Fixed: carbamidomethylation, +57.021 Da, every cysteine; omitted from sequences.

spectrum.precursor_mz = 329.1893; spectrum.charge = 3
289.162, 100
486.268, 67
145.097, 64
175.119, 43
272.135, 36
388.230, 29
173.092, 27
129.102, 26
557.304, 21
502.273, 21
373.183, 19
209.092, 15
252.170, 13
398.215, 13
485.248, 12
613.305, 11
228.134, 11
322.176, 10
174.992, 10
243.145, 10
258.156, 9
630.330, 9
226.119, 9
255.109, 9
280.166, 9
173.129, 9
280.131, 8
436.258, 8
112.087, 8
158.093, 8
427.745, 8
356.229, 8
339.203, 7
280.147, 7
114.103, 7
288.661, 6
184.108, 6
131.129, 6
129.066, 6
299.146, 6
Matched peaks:
y1 175.119
y2 289.162
y3 388.230
y4 502.273
y5 630.330
y7++ 436.258
b2 243.145
b3 356.229
y1-NH3 158.093
y2-NH3 272.135
y4-NH3 485.248
y5-NH3 613.305
y7-NH3++ 427.745
b2-NH3 226.119
b3-NH3 339.203
Imm-R-NH3 112.087
Peptide: NKLQNVNR
Assignment confidence: confident, 99%
Chemical formula: C40H72N16O13 | Theoretical neutral mass: 984.5465 Da | Share of listed intensity explained: 46% | Bond coverage: 7 of 7 | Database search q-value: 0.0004 | Source protein: DNA repair protein RAD50 (RAD50, Q92878) | Species: Homo sapiens | Precursor neutral mass: 984.546 Da

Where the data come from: Sampled organism(s): Homo sapiens. Recorded for this sample: material: purified recombinant MRN complex with ATM and DNA; strain: Expi293F (expression host); treatment: BS3 crosslinking with 80 bp dsDNA, ATP and ATM; extract: in-gel trypsin digest. Peptides were produced with trypsin as the protease. The mass spectrometer was Orbitrap Exploris 480. Fragments with a clear isotope pattern were recalculated as singly charged ions.